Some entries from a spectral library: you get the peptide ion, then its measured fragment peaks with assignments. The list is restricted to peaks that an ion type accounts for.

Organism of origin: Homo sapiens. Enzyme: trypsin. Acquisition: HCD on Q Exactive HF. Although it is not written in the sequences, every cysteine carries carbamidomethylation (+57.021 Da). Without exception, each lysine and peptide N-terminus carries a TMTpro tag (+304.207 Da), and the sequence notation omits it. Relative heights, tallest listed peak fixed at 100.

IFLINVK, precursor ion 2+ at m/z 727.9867
261.160  10 internal FL, 305.215  62 cleaved tag, 390.304  54 a(1), 418.299  100 b(1), 451.321  79 y(1), 488.289  4 internal FLIN
537.372  8 a(2), 550.389  32 y(2), 565.368  71 b(2), 647.406  6 y(3)-NH3, 650.457  11 a(3), 664.432  61 y(3)
678.452  81 b(3), 763.543  6 a(4), 777.517  33 y(4), 791.537  47 b(4), 890.607  14 y(5), 905.578  37 b(5)
1004.652  17 b(6), 1037.672  31 y(6)
Posterior probability: 99%

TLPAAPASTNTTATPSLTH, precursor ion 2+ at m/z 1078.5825
110.072  30 immonium H, 156.077  97 y(1), 167.082  7 internal PS-H2O, 169.097  7 internal PA, 185.092  12 internal PS, 239.114  19 y(2)-H2O
256.129  7 internal PAS, 257.124  53 y(2), 280.166  8 internal PSL-H2O, 298.176  9 internal PSL, 305.215  10 cleaved tag, 370.208  11 y(3)
378.267  7 a(1), 399.224  18 internal TPSL, 406.262  86 b(1), 471.220  7 internal PASTN, 491.352  17 a(2), 501.336  17 b(2)-H2O
519.347  95 b(2), 536.285  10 y(5)-H2O, 554.295  64 y(5), 655.345  12 y(6), 659.442  10 a(4), 687.437  45 b(4)
730.479  12 a(5), 758.474  100 b(5), 926.564  12 b(7), 1013.596  7 b(8), 1014.601  7 b(8) 13C, 1398.692  6 y(14)
Posterior probability: 99%

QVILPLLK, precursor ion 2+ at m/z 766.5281
183.150  2 internal LP-CO, 211.144  4 internal LP, 305.215  12 cleaved tag, 324.229  4 internal ILP, 405.279  8 a(1), 433.274  57 b(1)
451.321  40 y(1), 504.348  11 a(2), 532.343  55 b(2), 564.405  23 y(2), 617.432  9 a(3), 645.427  79 b(3)
677.488  5 y(3), 730.517  7 a(4), 758.511  69 b(4), 774.543  100 y(4), 887.627  26 y(5), 968.650  11 b(6)
1000.713  10 y(6), 1081.733  6 b(7), 1099.776  7 y(7)
Posterior probability: 99%

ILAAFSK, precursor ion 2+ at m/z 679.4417
305.215  46 cleaved tag, 390.304  40 a(1), 418.299  94 b(1), 451.321  100 y(1), 531.383  43 b(2), 538.352  33 y(2)
602.420  32 b(3), 673.459  35 b(4), 685.421  28 y(3), 756.459  31 y(4), 820.526  11 b(5), 827.497  24 y(5)
940.584  26 y(6)
Posterior probability: 98%

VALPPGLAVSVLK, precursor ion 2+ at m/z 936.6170
305.215  17 cleaved tag, 365.219  6 internal LPPG, 376.288  20 a(1), 404.283  50 b(1), 436.256  9 internal PPGLA, 447.326  4 a(2)
451.321  36 y(1), 475.321  100 b(2), 535.326  10 internal PPGLAV, 560.410  18 a(3), 564.405  21 y(2), 588.405  93 b(3)
642.916  11 y(10)^2, 663.474  7 y(3), 750.506  20 y(4), 849.575  7 y(5), 920.614  6 y(6), 1090.722  5 y(8)
1187.770  7 y(9), 1284.824  28 y(10)
Posterior probability: 99%